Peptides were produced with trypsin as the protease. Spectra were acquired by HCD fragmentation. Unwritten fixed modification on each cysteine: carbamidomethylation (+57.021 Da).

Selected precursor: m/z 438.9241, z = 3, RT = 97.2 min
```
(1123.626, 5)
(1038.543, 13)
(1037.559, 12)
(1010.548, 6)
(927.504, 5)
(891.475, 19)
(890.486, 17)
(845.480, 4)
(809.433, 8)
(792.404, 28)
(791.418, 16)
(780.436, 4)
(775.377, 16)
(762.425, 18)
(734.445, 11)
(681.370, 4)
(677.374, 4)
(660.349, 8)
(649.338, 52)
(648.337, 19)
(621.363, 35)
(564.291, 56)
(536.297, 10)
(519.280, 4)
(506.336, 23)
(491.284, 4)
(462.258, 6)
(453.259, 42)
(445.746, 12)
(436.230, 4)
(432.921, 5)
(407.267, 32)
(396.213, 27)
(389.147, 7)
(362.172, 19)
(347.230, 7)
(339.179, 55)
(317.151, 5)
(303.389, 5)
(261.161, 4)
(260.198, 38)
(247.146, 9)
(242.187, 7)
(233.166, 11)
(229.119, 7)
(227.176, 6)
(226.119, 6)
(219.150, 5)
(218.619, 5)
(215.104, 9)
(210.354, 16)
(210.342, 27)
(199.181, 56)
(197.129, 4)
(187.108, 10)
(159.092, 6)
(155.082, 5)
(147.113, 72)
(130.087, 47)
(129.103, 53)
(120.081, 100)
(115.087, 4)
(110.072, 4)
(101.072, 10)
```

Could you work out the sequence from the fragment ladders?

The neutral mass is 1313.750 Da for the 3+ precursor at m/z 438.9241.

y series from the C-terminal end, starting value H2O + H+ (19.018):
y1 147.113: +128.095 = K
y2 260.198: +113.085 = L/I
y3 407.267: +147.069 = F
y4 506.336: +99.069 = V
y5 621.363: +115.027 = D
y6 734.445: +113.082 = L/I
Gap from the last y ion to MH+: 580.31 = an open gap

With a proton (1.007) as the starting point, the b ladder from the N-terminus reads:
b? 453.259: +452.252 = an open gap
b? 809.433: +356.174 = an open gap

Joining the ladders at b 453.259 and y 734.445: 128.06 = Q

Putting the steps together: {452.252}QLDVFLK. This is not a full sequence. L stands for leucine or isoleucine, which have the same mass.

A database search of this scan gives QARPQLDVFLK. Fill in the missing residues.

Gap 452.252 -> QARP (452.250)
Peptide mass: 1313.746 Da (calculated).

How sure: very strong, 99%
Fragment annotation: y1+ at 147.11 | y2+ at 260.20 | y3+ at 407.27 | y4+ at 506.34 | y5+ at 621.36 | y6+ at 734.45 | b4+ at 453.26 | b7+ at 809.43 | y1-H2O+ at 129.10 | y1-NH3+ at 130.09 | y2-H2O+ at 242.19 | y7-NH3+ at 845.48 | b3-NH3+ at 339.18 | b4-NH3+ at 436.23 | b4-NH3++ at 218.62 | b5-NH3+ at 564.29 | b6-NH3+ at 677.37 | b7-H2O+ at 791.42 | b7-NH3+ at 792.40 | b7-H2O++ at 396.21 | b8-H2O+ at 890.49 | b8-NH3+ at 891.48 | b8-H2O++ at 445.75 | b9-H2O+ at 1037.56 | b9-NH3+ at 1038.54 | b9-H2O++ at 519.28 | a1+ at 101.07 | parent-H2O+++ at 432.92 | int(DV-CO) at 187.11 | int(DV) at 215.10 | int(VF-CO) at 219.15 | int(PQ) at 226.12 | int(LD) at 229.12 | int(FL-CO) at 233.17 | int(VF) at 247.15 | int(FL) at 261.16 | int(DVF) at 362.17 | imm. F at 120.08